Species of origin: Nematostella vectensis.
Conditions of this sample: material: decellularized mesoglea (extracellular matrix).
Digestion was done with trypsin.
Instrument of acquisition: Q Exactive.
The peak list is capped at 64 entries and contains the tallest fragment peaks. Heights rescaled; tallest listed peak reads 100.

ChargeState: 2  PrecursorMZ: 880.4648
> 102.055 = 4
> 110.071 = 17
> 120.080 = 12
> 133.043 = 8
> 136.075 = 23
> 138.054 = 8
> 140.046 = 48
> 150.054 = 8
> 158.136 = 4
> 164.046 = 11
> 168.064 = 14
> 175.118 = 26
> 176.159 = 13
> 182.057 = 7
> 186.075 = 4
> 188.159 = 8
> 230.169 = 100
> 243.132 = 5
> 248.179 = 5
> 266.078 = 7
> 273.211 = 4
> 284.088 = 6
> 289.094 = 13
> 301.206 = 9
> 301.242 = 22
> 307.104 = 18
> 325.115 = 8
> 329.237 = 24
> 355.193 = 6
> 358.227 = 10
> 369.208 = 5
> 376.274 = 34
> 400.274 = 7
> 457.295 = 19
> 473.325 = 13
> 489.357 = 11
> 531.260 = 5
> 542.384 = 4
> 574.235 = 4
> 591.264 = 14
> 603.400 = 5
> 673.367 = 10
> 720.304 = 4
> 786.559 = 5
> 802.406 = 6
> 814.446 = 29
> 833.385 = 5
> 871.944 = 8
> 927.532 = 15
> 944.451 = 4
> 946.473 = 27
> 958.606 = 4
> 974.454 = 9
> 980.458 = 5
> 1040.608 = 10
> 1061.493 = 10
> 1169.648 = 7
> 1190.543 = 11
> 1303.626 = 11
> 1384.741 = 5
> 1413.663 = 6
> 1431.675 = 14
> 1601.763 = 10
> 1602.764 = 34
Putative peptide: [TMT6plex]-VQLEDILEC[Carbamidomethyl]QQR
Probability correct: 0.99
Molecular formula: C71[13C]4H127N20[15N]O25S
Error: +0.8 ppm
Explained intensity: 47%
Bond coverage: 9 of 11
Protein match: C2H2-type domain-containing protein (NEMVEDRAFT_v1g80021, A7RG08)
Location: 96-107
Species: Nematostella vectensis
Order not fixed by the main ion series: C9-Q11
Peaks accounted for: 230.169 is cleaved tag, 814.446 is b5, 946.473 is y7, 175.118 is y1, 329.237 is b1, 301.242 is a1, 457.295 is b2, 927.532 is b6, 591.264 is y4, 1431.675 is y11, 1303.626 is y10, 1190.543 is y9, 1040.608 is b7, 1061.493 is y8, 133.043 is immonium C(cam), 871.944 is parent-NH3++, 1169.648 is b8, 1413.663 is y11-H2O, 833.385 is y6, 531.260 is y8++, 102.055 is immonium E, 574.235 is y4-NH3, 542.384 is a3, 720.304 is y5